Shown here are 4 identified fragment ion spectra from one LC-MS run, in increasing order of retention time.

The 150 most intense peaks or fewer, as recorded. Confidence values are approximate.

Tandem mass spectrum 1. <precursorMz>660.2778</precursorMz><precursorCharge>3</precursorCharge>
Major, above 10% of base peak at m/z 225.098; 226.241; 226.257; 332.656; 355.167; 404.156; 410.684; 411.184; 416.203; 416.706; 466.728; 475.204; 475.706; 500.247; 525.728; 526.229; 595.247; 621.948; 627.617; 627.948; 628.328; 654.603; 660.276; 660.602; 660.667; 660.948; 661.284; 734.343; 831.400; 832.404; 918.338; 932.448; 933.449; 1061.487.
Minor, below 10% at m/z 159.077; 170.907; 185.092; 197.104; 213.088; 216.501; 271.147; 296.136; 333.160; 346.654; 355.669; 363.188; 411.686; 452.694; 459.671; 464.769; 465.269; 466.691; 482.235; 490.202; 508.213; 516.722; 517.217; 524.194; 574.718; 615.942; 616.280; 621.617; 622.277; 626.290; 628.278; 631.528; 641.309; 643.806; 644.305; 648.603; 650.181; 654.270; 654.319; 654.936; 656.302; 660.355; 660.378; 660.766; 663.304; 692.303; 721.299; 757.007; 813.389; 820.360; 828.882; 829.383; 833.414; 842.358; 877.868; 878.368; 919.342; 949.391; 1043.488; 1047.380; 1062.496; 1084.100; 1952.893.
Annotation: y3 = 363.188, y4 = 500.247, y5 = 663.304, y6 = 734.343, y7 = 831.400, y7^2+ = 416.203, y8 = 932.448, y8^2+ = 466.728, y9 = 1061.487, y11^2+ = 643.806, y15^2+ = 877.868, b2 = 225.098, b3 = 296.136, b8 = 918.338, b8^2+ = 459.671, b9 = 1047.380, b9^2+ = 524.194, b10^2+ = 574.718, y4-H2O = 482.235, y7-H2O = 813.389, y9-H2O = 1043.488, y15-H3PO4^2+ = 828.882, b5-H2O = 508.213, b6-H3PO4 = 595.247, b7-H3PO4 = 692.303, b7-H3PO4^2+ = 346.654, b8-H3PO4 = 820.360, b8-H3PO4^2+ = 410.684, b9-H3PO4^2+ = 475.204, b10-H3PO4^2+ = 525.728, a2 = 197.104, parent-H3PO4^3+ = 627.617, parent-H2O^3+ = 654.270, parent-NH3^3+ = 654.603, parent^3+ = 660.276, b8-H3PO4^2+ 13C = 411.184, b8-H3PO4^2+ 13C2 = 411.686, y7^2+ 13C = 416.706, b9-H3PO4^2+ 13C = 475.706, b10-H3PO4^2+ 13C = 526.229, parent-H3PO4^3+ 13C = 627.948, parent-H3PO4^3+ 13C2 = 628.278, y11^2+ 13C = 644.305, parent-NH3^3+ 13C = 654.936, y15-H3PO4^2+ 13C = 829.383, y7 13C = 832.404, y7 13C2 = 833.414, y15^2+ 13C = 878.368, b8 13C = 919.342, y8 13C = 933.449, y9 13C = 1062.496
Candidate: SHATES[+79.9663]PQETPAYHSEK, fairly confident, 90%; else SHAT[+79.9663]ESPQETPAYHSEK, doubtful, 10%
Same sequence; the site is what is uncertain.
Modifications: phosphorylation on S6; Precursor mass error: +0.5 ppm; Matched intensity: 64%; Cleavages seen: 10 of 16

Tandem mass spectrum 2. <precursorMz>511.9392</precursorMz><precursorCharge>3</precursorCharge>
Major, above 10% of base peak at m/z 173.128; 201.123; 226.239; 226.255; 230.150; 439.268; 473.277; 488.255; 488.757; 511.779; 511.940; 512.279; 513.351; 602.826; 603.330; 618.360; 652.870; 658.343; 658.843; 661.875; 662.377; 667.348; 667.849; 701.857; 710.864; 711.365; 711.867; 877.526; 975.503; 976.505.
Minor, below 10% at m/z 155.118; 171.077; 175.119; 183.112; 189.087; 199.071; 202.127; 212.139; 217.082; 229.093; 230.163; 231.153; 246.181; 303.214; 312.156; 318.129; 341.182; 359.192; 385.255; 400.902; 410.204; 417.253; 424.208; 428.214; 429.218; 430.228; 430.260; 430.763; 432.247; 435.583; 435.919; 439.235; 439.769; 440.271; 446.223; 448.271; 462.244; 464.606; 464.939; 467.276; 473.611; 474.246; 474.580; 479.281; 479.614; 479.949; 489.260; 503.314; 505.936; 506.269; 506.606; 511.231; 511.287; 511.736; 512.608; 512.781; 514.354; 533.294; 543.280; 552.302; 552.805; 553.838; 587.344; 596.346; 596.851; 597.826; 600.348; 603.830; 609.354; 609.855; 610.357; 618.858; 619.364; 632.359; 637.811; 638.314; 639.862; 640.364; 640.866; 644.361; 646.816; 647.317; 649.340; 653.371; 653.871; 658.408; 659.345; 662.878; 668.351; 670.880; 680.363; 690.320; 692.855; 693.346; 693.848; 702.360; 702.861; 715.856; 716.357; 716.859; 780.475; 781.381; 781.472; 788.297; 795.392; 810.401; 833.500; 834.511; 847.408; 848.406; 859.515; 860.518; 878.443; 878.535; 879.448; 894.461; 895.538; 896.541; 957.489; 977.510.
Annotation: y2 = 303.214, y7 = 878.443, y8 = 975.503, y8^2+ = 488.255, y9^2+ = 552.302, y10^2+ = 602.826, y11^2+ = 667.348, y12^2+ = 710.864, y12^3+ = 474.246, b2 = 201.123, y7-H3PO4 = 780.475, y8-H3PO4 = 877.526, y8-H2O = 957.489, y8-H3PO4^2+ = 439.268, y9-H3PO4^2+ = 503.314, y10-H3PO4^2+ = 553.838, y11-H3PO4^2+ = 618.360, y11-H2O^2+ = 658.343, y12-H3PO4^2+ = 661.875, y12-H2O^2+ = 701.857, b2-H2O = 183.112, b3-H2O = 312.156, b9-H3PO4^2+ = 462.244, a2 = 173.128, parent-H3PO4^3+ = 479.281, parent-H2O^3+ = 505.936, parent^3+ = 511.940, int. SE-CO = 189.087, int. SE-H2O = 199.071, int. TK-H2O = 212.139, int. SE = 217.082, int. TK = 230.150, int. SET = 318.129, int. ETK-H2O = 341.182, int. ETK = 359.192, int. SETK = 446.223, b2 13C = 202.127, int. TK 13C = 231.153, y8-H3PO4^2+ 13C = 439.769, y8-H3PO4^2+ 13C2 = 440.271, y12^3+ 13C = 474.580, parent-H3PO4^3+ 13C = 479.614, parent-H3PO4^3+ 13C2 = 479.949, y8^2+ 13C = 488.757, y8^2+ 13C2 = 489.260, parent-H2O^3+ 13C = 506.269, parent-H2O^3+ 13C2 = 506.606, parent^3+ 13C = 512.279, y9^2+ 13C = 552.805, y10^2+ 13C = 603.330, y10^2+ 13C2 = 603.830, y11-H3PO4^2+ 13C = 618.858, y11-H3PO4^2+ 13C2 = 619.364, y11-H2O^2+ 13C = 658.843, y11-H2O^2+ 13C2 = 659.345, y12-H3PO4^2+ 13C = 662.377, y12-H3PO4^2+ 13C2 = 662.878, y11^2+ 13C = 667.849, y11^2+ 13C2 = 668.351, y12-H2O^2+ 13C = 702.360, y12-H2O^2+ 13C2 = 702.861, y12^2+ 13C = 711.365, y12^2+ 13C2 = 711.867, y7-H3PO4 13C = 781.472, y8-H3PO4 13C = 878.535, y7 13C = 879.448, y8 13C = 976.505, y8 13C2 = 977.510
Candidate: ISETKPPTS[+79.9663]PLRK, fairly confident, 90%; else ISETKPPT[+79.9663]SPLRK, doubtful, 10%
Same sequence; the site is what is uncertain.
Modifications: phosphorylation on S9; Precursor mass error: -0.4 ppm; Matched intensity: 74%; Cleavages seen: 7 of 12; Source protein: Chaperone protein dnaJ 6 (ATJ6, Q9FL54)

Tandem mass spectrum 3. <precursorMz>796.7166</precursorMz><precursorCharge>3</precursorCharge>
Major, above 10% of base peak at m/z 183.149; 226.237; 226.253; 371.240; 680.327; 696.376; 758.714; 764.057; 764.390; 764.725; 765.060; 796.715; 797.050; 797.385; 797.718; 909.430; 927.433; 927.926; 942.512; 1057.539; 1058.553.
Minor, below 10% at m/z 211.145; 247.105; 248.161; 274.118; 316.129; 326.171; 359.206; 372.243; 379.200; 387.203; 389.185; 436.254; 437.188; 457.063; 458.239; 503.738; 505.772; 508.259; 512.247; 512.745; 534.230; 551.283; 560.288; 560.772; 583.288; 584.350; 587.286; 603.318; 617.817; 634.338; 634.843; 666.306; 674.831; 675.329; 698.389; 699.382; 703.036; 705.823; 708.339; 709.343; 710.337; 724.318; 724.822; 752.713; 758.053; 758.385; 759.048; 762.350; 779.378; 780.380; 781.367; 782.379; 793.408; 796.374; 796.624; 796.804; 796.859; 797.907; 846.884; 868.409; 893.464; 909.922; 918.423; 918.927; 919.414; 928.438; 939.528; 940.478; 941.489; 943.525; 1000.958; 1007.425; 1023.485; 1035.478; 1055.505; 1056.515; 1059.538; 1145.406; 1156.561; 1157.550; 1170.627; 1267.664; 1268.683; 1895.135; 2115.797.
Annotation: y2 = 248.161, y3 = 379.200, y5 = 583.288, y6 = 696.376, y8 = 942.512, y9 = 1057.539, y10 = 1170.627, y11 = 1267.664, y11^2+ = 634.338, y19^3+ = 703.036, b10 = 1007.425, b13^2+ = 666.306, b16^2+ = 846.884, y4-H2O = 508.259, y21-NH3^2+ = 1157.550, b10-H3PO4 = 909.430, b11-H3PO4 = 1023.485, b11-H3PO4^2+ = 512.247, b12-H3PO4^2+ = 560.772, b14-H3PO4^2+ = 674.831, parent-H3PO4^3+ = 764.057, parent^3+ = 796.715, int. PID = 326.171, int. GFMT = 437.188, b11-H3PO4^2+ 13C = 512.745, b14-H3PO4^2+ 13C = 675.329, parent-H3PO4^3+ 13C = 764.390, parent-H3PO4^3+ 13C2 = 764.725, parent-H3PO4^3+ 13C3 = 765.060, parent^3+ 13C = 797.050, parent^3+ 13C2 = 797.385, parent^3+ 13C3 = 797.718
Candidate: GGS[+79.9663]GGPKEEKNPIDFVLGFMTK, fairly confident, 90%
Modifications: phosphorylation on S3; Precursor mass error: +2.0 ppm; Matched intensity: 55%; Cleavages seen: 10 of 21

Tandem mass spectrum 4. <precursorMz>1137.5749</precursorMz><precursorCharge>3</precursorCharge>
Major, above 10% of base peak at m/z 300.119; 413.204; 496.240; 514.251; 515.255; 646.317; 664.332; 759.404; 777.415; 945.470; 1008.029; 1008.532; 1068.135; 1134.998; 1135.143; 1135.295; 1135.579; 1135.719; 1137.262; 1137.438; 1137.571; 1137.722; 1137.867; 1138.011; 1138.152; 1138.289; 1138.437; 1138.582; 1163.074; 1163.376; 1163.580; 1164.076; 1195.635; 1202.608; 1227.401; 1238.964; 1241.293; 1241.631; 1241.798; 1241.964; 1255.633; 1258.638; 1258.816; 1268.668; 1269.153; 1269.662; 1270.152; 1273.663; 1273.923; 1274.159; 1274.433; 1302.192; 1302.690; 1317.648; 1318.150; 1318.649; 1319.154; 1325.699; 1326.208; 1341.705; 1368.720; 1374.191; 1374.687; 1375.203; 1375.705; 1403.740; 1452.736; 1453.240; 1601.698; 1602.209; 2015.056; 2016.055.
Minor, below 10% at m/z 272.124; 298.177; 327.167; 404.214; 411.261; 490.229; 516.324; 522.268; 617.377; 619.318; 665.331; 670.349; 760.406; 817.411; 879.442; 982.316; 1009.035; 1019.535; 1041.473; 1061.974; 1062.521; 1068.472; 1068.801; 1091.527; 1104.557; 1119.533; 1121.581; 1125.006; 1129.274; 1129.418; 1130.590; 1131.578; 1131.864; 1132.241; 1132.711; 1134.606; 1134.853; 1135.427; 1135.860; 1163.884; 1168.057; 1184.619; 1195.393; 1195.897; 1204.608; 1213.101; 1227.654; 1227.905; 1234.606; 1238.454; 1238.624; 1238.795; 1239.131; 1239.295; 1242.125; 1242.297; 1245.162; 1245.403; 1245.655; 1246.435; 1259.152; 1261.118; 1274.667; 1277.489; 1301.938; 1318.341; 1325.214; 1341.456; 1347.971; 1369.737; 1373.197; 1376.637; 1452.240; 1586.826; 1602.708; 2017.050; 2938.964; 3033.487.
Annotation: y6 = 670.349, y7 = 817.411, y8 = 945.470, y11 = 1202.608, y19 = 2015.056, y19^2+ = 1008.029, y20^2+ = 1091.527, y25^2+ = 1317.648, y26^2+ = 1374.191, y28^2+ = 1452.240, b7 = 664.332, b8 = 777.415, b12 = 1130.590, y25-H3PO4^2+ = 1268.668, y26-H3PO4^2+ = 1325.214, b4-H2O = 327.167, b5-H2O = 490.229, b7-H2O = 646.317, b8-H2O = 759.404, parent-H2O^3+ = 1131.578, parent^3+ = 1137.571, b7 13C = 665.331, b8-H2O 13C = 760.406, y19^2+ 13C = 1008.532, y19^2+ 13C2 = 1009.035, y25^2+ 13C = 1318.150, y25^2+ 13C2 = 1318.649, y25^2+ 13C3 = 1319.154, y26^2+ 13C = 1374.687, y28^2+ 13C = 1452.736, y28^2+ 13C2 = 1453.240, y19 13C = 2016.055, y19 13C2 = 2017.050
Candidate: ATATYGVLPAANVS[+79.9663]PPYALASISAVQFGPFGHR, fairly confident, 90%
Modifications: phosphorylation on S14; Precursor mass error: +4.9 ppm; Matched intensity: 29%; Cleavages seen: 10 of 32

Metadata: Sample organism: Arabidopsis thaliana. Sample conditions: strain: Col-0; genotype: wild type; material: shoot; treatment: abscisic acid (ABA); dose: 50 µM; time: 90 min; extract: phosphopeptide enrichment (HAMMOC). Protease used: trypsin. Which instrument and fragmentation? Q Exactive and HCD.